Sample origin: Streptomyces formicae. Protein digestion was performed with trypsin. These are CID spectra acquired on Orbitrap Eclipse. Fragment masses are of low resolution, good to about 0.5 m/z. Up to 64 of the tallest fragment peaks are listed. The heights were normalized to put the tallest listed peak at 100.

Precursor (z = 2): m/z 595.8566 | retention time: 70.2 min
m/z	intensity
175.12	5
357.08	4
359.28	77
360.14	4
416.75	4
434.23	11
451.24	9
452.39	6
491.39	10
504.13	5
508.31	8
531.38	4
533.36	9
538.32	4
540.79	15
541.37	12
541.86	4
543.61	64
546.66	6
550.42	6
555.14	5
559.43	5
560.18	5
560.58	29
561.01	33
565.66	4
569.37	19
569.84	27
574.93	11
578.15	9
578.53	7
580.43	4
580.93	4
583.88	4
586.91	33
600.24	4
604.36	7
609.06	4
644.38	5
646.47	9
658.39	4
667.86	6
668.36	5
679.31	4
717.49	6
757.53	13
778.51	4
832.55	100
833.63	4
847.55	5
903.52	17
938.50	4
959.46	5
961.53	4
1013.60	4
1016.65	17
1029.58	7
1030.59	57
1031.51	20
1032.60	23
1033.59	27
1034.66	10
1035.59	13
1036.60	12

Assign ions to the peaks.
y(1) +R 175.12 | y(3) +AL 359.28 | y(6) +LAD 658.39 | y(7) +V 757.53 | b(1) +(+304.21)-E 434.23 | b(2) +V 533.36 | b(3) +L 646.47 | b(4) +A 717.49 | b(5) +D 832.55 | b(6) +A 903.52 | b(7) +L 1016.65 | parent-H2O^2 586.91 | y(3) isotope 360.14 | b(5) isotope 833.63

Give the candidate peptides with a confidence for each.
(+304.21)-EVLADALR
Conf.: very strong, 99%
Other possibilities: -

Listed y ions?
y1, y3, y6 and y7.

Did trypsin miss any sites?
There are none.